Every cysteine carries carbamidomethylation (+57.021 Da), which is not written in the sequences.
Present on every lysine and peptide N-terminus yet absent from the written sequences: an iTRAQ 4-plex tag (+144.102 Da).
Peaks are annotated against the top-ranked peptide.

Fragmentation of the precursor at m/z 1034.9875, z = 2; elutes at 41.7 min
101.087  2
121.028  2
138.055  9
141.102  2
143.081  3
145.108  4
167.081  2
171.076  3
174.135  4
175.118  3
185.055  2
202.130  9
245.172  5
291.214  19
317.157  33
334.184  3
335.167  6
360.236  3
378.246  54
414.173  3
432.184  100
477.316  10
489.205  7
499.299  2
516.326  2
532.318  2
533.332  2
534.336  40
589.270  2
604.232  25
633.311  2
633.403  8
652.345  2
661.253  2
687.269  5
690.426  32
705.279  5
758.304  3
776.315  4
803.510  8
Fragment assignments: 291.21 (y1 +K) | 378.25 (y2 +S) | 477.32 (y3 +V) | 534.34 (y4 +G) | 633.40 (y5 +V) | 690.43 (y6 +G) | 803.51 (y7 +I) | 202.13 (b1 +G) | 317.16 (b2 +D) | 432.18 (b3 +N(deam)) | 489.21 (b4 +G) | 604.23 (b5 +D) | 705.28 (b6 +T) | 776.32 (b7 +A) | 360.24 (y2-18) | 516.33 (y4-18) | 414.17 (b3-18) | 687.27 (b6-18) | 758.30 (b7-18) | 174.14 (a1) | 145.11 (intact tag)
Potential peptides:
#1 GDN(deam)GDTACSNEIGVGVSK, confident, 99%
PTMs: deamidation on N3
Elemental formula: C77[13C]6H137N23[15N]2O34S
Monoisotopic mass: 2067.9622 Da
Precursor mass error: -0.9 ppm
Matched intensity: 87%
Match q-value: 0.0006
Protein match: Fibrillin-1 (FBN1, P35555)
Position in protein: 1542-1559
Measured neutral mass: 2067.960 Da
Stretches of unproven order: C8-E11

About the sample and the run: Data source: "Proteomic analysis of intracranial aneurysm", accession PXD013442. Material from Homo sapiens was analysed. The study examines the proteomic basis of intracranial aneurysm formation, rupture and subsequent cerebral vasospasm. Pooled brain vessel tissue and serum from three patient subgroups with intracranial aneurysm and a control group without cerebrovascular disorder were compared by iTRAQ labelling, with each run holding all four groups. Pooled tissue disrupted in liquid nitrogen, lysed in 0.5% SDS/100 mM TEAB, BCA assay; serum pooled and depleted with MARS-14 column; iTRAQ labelling; LC-MS/MS on LTQ Orbitrap. Experimental condition: material: brain vessel tissue; groups in itraq mix: control and three intracranial aneurysm subgroups (pooled). Proteins were digested with trypsin. For these measurements the instrument was LTQ Orbitrap and fragmentation was done by HCD.